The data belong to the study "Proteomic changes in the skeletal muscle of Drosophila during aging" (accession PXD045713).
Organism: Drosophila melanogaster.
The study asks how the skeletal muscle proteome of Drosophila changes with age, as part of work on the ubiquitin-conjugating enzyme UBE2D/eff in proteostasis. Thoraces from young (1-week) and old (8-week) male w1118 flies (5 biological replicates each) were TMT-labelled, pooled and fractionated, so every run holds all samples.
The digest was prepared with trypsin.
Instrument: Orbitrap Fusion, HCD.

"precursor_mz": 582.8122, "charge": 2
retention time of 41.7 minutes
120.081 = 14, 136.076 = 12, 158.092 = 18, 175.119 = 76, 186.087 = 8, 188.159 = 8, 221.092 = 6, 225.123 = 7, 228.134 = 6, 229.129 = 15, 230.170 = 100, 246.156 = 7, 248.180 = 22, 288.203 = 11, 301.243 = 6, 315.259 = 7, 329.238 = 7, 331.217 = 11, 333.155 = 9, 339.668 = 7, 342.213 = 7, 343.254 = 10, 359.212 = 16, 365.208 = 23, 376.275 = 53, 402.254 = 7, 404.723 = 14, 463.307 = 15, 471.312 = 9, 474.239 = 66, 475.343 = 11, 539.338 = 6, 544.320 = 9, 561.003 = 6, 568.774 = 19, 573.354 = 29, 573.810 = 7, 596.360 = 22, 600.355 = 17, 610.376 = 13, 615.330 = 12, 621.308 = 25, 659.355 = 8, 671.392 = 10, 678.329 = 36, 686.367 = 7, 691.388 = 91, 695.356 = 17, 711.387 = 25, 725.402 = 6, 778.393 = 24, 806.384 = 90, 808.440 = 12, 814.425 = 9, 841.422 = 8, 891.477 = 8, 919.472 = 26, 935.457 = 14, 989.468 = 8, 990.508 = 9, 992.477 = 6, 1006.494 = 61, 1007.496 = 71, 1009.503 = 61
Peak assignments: 230.170 whole tag, 691.388 y6+, 806.384 b5+, 175.119 y1+, 474.239 b2+, 678.329 b4+, 919.472 b6+, 621.308 b3+, 778.393 a5+, 158.092 y1-NH3+, 359.212 b1+, 229.129 y2-NH3+, 120.081 Imm-F, 331.217 a1+, 990.508 b7+, 544.320 y5+, 333.155 internal-FGQ, 891.477 a6+, 342.213 y3-NH3+, 573.810 p-H2O++, 246.156 y2+
Rank 1: [+229.1629]-EDFGQLAR
P(correct): 99%
Elemental formula: C48[13C]4H82N13[15N]O16
Calculated mass: 1163.6138 Da
Share of listed intensity explained: 49%
Bonds covered: 7 of 7
Neutral mass: 1163.610 Da
Order not shown by the fragments: none